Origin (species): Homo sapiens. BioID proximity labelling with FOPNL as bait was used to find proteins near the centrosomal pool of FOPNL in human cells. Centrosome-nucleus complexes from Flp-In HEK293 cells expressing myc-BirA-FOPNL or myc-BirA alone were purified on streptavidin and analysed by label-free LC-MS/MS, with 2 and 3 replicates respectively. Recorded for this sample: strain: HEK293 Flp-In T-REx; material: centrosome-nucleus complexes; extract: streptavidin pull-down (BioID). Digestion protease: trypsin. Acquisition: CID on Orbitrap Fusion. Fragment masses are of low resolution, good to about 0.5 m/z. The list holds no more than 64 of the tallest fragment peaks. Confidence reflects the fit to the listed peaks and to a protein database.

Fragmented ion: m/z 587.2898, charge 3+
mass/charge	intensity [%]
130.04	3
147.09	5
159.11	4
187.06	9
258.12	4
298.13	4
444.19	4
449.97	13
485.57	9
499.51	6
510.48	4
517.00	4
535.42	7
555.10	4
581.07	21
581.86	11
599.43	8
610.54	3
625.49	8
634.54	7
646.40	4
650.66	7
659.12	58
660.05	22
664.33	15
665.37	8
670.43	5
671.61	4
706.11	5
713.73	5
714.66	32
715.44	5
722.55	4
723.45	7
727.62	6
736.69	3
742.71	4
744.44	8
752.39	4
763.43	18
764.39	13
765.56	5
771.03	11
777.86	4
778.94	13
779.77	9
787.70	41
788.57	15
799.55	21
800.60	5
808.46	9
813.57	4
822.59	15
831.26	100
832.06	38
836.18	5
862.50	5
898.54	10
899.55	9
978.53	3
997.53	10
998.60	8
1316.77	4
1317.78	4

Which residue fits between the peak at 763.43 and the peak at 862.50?
The distance between the peaks is 99.07, which fits the residue mass of valine (V), 99.07.

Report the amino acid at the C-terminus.
Lysine, written K.

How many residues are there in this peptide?
It contains 15 residues.

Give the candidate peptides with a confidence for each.
VSEQPNKDVVEQMEK
ID confidence: 0.99

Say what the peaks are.
  147.09 y1
  159.11 a2
  187.06 b2
  258.12 y2-H2O
  298.13 b3-H2O
  444.19 b4
  449.97 b8^2
  499.51 b9^2
  535.42 y4
  610.54 y10^2
  646.40 y5-H2O
  659.12 y11^2
  664.33 y5
  763.43 y6
  787.70 y13^2
  831.26 y14^2
  862.50 y7
  898.54 b8
  997.53 b9
  998.60 b9+i
  1316.77 y11
  1317.78 y11+i

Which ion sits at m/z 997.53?
The ion b9 gives the peak at m/z 997.53; it corresponds to the first 9 residues (VSEQPNKDV), charge 1+.

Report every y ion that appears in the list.
y1, y4, y5, y6, y7, y10, y11, y13 and y14.

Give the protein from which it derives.
Kinectin (KTN1, Q86UP2), residues 721 to 735.

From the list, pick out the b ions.
b2, b4, b8 and b9.